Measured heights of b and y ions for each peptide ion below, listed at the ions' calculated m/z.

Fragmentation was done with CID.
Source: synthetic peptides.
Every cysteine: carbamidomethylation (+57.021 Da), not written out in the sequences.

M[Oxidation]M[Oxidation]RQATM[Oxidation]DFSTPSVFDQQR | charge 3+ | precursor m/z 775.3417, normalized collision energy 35
216.1217 1 y3^2
226.0932 1 b3^2
290.1225 1 b4^2
295.0781 1 b2
303.1775 3 y2
325.6411 1 b5^2
347.1694 1 y5^2
376.1649 1 b6^2
431.2361 6 y3
440.2196 2 y7^2
449.6826 4 b7^2
451.1792 1 b3
488.7460 35 y8^2
507.1961 7 b8^2
546.2631 11 y4
579.2378 3 b4
580.7303 19 b9^2
582.7858 3 y10^2
624.2463 10 b10^2
650.2749 5 b5
674.7701 18 b11^2
693.3315 31 y5
713.8335 8 y12^2
723.2965 9 b12^2
751.3226 10 b6
766.8126 100 b13^2
787.3512 2 y13^2
792.3999 6 y6
837.8751 1 y14^2
873.3936 3 y15^2
879.4319 8 y7
889.8810 10 b15^2
898.3580 5 b7
947.3944 4 b16^2
976.4847 51 y8
1013.3849 4 b8
1015.4734 5 y17^2
1075.4530 6 b18^2
1077.5323 9 y9
1088.9911 2 y18^2
1160.4534 5 b9
1164.5643 9 y10
1247.4854 2 b10
1311.6328 1 y11
1348.5331 9 b11

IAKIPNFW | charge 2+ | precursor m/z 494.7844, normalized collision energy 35
185.1284 26 b2
205.0972 40 y1
213.6574 1 b4^2
262.1837 2 b5^2
313.2234 21 b3
319.2052 1 b6^2
352.1656 23 y2
392.7394 9 b7^2
402.7238 1 y6^2
426.3075 73 b4
438.2423 2 y7^2
466.2085 5 y3
523.3602 6 b5
563.2612 77 y4
637.4032 18 b6
676.3453 37 y5
784.4716 84 b7
804.4403 100 y6
875.4774 39 y7

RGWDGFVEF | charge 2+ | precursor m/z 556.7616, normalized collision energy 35
166.0863 15 y1
214.1299 1 b2
295.1288 20 y2
394.1973 10 y3
409.7008 25 b7^2
474.2221 100 b8^2
515.2361 4 b4
541.2657 6 y4
572.2576 1 b5
598.2871 2 y5
713.3141 2 y6
719.3260 20 b6
818.3944 75 b7
899.3934 1 y7
947.4370 85 b8

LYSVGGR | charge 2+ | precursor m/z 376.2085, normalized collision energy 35
175.1190 1 y1
232.1404 1 y2
238.1348 1 y5^2
277.1547 48 b2
289.1619 11 y3
319.6665 1 y6^2
364.1867 6 b3
388.2303 7 y4
463.2551 2 b4
475.2623 100 y5
520.2766 1 b5
577.2980 1 b6
638.3256 3 y6

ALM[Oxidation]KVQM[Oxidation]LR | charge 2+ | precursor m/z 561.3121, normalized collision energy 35
175.1190 6 y1
185.1284 4 b2
280.1673 1 b5^2
282.1521 1 y4^2
288.2030 6 y2
332.1638 14 b3
344.1965 1 b6^2
395.7338 14 y6^2
417.7142 2 b7^2
435.2384 13 y3
460.2588 23 b4
469.2515 100 y7^2
474.2563 4 b8^2
525.7936 19 y8^2
563.2970 1 y4
662.3654 73 y5
687.3858 6 b6
790.4604 49 y6
834.4212 4 b7
937.4958 9 y7
947.5052 10 b8
1050.5798 1 y8

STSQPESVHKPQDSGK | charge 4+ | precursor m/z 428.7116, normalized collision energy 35
147.1128 1 y1
189.0870 17 b2
276.1190 1 b3
291.1663 5 y3
299.4910 5 y8^3
316.1559 2 y6^2
332.5138 2 y9^3
361.5245 15 y10^3
380.2034 2 y7^2
393.5315 1 b11^3
404.1776 5 b4
404.5387 5 y11^3
406.1932 1 y4
436.8896 41 y12^3
448.7329 23 y8^2
474.5600 5 b13^3
498.2671 8 y9^2
501.2303 1 b5
534.2518 2 y5
541.7831 41 y10^2
542.2690 41 y15^3
606.3044 2 y11^2
630.2729 1 b6
631.3046 3 y6
654.8307 100 y12^2
711.3364 1 b13^2
717.3050 1 b7
718.8600 1 y13^2
754.8524 1 b14^2
759.3995 1 y7
762.3761 1 y14^2
1082.5588 1 y10

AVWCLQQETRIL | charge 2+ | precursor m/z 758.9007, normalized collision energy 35
245.1860 7 y2
357.1921 2 b3
380.2216 1 y6^2
401.2871 12 y3
444.2509 1 y7^2
502.3347 12 y4
517.2228 3 b4
580.8082 2 y9^2
630.3068 7 b5
631.3774 10 y5
636.8113 100 b10^2
673.8479 29 y10^2
693.3533 79 b11^2
723.3821 1 y11^2
758.3654 1 b6
886.4240 6 b7
887.4945 12 y7
1000.5786 5 y8
1015.4666 9 b8
1116.5143 9 b9
1160.6093 5 y9
1272.6154 26 b10
1346.6885 1 y10
1385.6995 1 b11

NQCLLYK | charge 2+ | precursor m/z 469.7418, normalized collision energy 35
147.1128 10 y1
243.1088 23 b2
310.1761 35 y2
348.6911 1 y5^2
403.1394 15 b3
412.7204 21 y6^2
423.2602 33 y3
516.2235 8 b4
536.3442 14 y4
629.3076 12 b5
696.3749 100 y5
792.3709 19 b6
824.4335 2 y6

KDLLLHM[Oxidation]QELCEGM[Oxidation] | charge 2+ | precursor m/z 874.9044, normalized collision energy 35
244.1292 1 b2
352.1173 7 y3
357.2133 18 b3
434.2415 1 b7^2
470.2973 18 b4
498.2708 2 b8^2
512.1479 34 y4
562.7921 2 b9^2
583.3813 37 b5
583.7174 37 y9^2
619.3341 4 b10^2
625.2320 22 y5
640.2594 2 y10^2
696.8015 2 y11^2
699.3494 21 b11^2
720.4403 49 b6
753.3435 6 y12^2
754.2746 10 y6
763.8707 100 b12^2
792.3815 83 b13^2
810.8569 20 y13^2
867.4757 10 b7
882.3332 3 y7
995.5342 16 b8
1029.3685 18 y8
1124.5769 30 b9
1166.4275 49 y9
1237.6609 51 b10
1279.5116 20 y10
1392.5956 5 y11
1397.6915 18 b11
1505.6797 8 y12
1526.7341 5 b12
1583.7556 2 b13
1620.7067 2 y13

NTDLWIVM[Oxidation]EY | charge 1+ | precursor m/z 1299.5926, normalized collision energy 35
444.2089 4 b4
458.1591 7 y3
557.2276 13 y4
630.2882 23 b5
670.3116 24 y5
743.3723 57 b6
842.4407 53 b7
856.3909 38 y6
969.4750 9 y7
989.4761 39 b8
1084.5020 4 y8
1118.5187 100 b9
1185.5497 3 y9

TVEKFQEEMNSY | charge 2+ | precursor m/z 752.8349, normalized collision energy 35
269.1132 11 y2
330.1660 5 b3
367.1976 1 b6^2
383.1561 11 y3
431.7189 1 b7^2
458.2609 7 b4
496.2402 7 b8^2
514.1966 13 y4
561.7604 6 b9^2
588.2555 2 y9^2
605.3293 13 b5
618.7819 12 b10^2
643.2392 19 y5
662.2979 100 b11^2
702.3110 2 y11^2
733.3879 42 b6
772.2818 16 y6
862.4305 39 b7
900.3404 8 y7
991.4731 34 b8
1047.4088 10 y8
1122.5135 40 b9
1175.5038 7 y9
1236.5565 21 b10
1304.5464 14 y10
1323.5885 2 b11
1403.6147 1 y11